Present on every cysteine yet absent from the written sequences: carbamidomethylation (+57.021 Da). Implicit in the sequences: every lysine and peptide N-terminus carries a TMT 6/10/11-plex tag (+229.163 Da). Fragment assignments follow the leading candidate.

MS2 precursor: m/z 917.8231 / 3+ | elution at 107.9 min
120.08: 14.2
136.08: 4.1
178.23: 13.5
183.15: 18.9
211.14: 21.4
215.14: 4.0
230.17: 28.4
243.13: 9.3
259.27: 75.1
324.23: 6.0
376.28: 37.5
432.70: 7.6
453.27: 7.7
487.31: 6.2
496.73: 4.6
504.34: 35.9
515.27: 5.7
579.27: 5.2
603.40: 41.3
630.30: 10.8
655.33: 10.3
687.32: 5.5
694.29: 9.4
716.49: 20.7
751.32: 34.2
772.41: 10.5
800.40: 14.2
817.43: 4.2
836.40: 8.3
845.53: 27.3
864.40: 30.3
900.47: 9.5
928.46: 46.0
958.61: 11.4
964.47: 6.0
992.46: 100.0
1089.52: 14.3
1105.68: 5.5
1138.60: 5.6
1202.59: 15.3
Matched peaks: 992.46 b7; 928.46 b7-CH4SO; 603.40 y3; 376.28 y1; 504.34 y2; 751.32 b5; 864.40 b6; 230.17 intact tag; 845.53 y5; 211.14 int PL; 716.49 y4; 183.15 int PL-CO; 1202.59 b9; 1089.52 b8; 800.40 b6-CH4SO; 120.08 imm(F); 958.61 y6; 630.30 b4-CH4SO; 655.33 int PLIESD; 694.29 b4; 243.13 int IE; 836.40 a6; 453.27 int PLIE; 487.31 y2-NH3; 964.47 a7; 324.23 int PLI; 515.27 b3-CH4SO; 1138.60 b9-CH4SO; 1105.68 y7; 687.32 b5-CH4SO; 579.27 b3; 215.14 int IE-CO
Proposed peptides:
#1 M[Oxidation]SN[Deamidated]DGLQPLIESDFIEIVQK (confident)
Mods: oxidation on M1 and deamidation on N3
Formula: C116[13C]8H201N25[15N]2O40S
Error: +0.8 ppm
Bond coverage: 14 of 19
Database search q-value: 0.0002
From protein: D-3-phosphoglycerate dehydrogenase (serA, P35136)
Residues: 10-29
Precursor neutral mass: 2750.447 Da

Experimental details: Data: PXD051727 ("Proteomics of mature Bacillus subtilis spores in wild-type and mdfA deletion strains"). The material is from Bacillus subtilis PY79. The protease used was trypsin. Measured on Orbitrap Fusion.